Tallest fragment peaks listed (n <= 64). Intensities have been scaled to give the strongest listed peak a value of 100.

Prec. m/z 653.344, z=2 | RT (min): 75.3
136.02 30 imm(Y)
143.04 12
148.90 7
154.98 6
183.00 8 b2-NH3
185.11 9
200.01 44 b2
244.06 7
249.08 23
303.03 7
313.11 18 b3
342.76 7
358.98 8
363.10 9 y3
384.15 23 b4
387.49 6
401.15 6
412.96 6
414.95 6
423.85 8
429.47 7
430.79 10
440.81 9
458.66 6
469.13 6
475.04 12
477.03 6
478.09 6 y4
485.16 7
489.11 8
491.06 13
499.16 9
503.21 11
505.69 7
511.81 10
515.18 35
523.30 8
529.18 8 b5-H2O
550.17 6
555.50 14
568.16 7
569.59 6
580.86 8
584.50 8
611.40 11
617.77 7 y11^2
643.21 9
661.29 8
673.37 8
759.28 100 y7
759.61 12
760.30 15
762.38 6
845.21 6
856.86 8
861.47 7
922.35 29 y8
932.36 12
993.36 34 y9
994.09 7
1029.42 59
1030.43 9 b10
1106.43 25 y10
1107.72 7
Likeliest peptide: AQIAYPLADSTR - possible, 50%; or AQLAYPLADSTR - possible, 50%
Mass alone cannot separate the I and L versions.
Precursor neutral mass: 1304.673 Da

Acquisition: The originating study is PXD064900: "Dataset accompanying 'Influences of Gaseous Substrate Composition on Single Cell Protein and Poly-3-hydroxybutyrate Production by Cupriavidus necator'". The sample derives from Cupriavidus necator H16. Conditions of this sample: strain: H16 (ATCC 17699); material: cell pellet; medium: defined minimal medium DSM 55 modified. Proteolytic enzyme: trypsin. Tandem mass spectra were obtained on Orbitrap Fusion Lumos. Fragments were measured at unit resolution, so match them within 0.5 m/z.